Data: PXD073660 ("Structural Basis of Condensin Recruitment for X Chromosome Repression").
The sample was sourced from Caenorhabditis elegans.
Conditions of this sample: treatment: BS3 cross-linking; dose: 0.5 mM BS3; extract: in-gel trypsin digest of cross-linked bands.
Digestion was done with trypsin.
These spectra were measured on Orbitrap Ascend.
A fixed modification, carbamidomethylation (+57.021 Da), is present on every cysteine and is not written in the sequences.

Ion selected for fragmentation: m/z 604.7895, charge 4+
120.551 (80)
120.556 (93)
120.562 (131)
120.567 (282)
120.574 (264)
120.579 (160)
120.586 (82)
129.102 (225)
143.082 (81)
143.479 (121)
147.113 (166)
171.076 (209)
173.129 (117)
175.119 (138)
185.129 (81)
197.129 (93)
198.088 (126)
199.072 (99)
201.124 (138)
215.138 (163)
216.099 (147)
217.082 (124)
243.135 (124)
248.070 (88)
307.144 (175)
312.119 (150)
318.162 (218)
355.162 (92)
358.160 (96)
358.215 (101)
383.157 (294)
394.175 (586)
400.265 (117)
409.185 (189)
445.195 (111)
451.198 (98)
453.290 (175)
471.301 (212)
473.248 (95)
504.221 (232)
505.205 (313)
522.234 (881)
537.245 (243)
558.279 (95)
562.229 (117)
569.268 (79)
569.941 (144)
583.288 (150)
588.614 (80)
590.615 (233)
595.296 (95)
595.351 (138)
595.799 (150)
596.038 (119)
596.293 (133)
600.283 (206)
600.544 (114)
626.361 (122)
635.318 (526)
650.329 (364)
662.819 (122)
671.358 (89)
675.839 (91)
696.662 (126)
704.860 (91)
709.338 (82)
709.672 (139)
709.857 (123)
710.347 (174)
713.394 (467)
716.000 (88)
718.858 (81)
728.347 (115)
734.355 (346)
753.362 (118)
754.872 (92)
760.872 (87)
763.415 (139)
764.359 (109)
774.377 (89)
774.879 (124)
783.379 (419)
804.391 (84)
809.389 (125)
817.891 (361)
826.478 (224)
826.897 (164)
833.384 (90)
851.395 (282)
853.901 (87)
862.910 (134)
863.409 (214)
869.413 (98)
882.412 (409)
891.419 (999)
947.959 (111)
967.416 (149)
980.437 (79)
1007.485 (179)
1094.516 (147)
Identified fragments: nothing assigned
Possible identities: none found
Precursor neutral mass: 2415.129 Da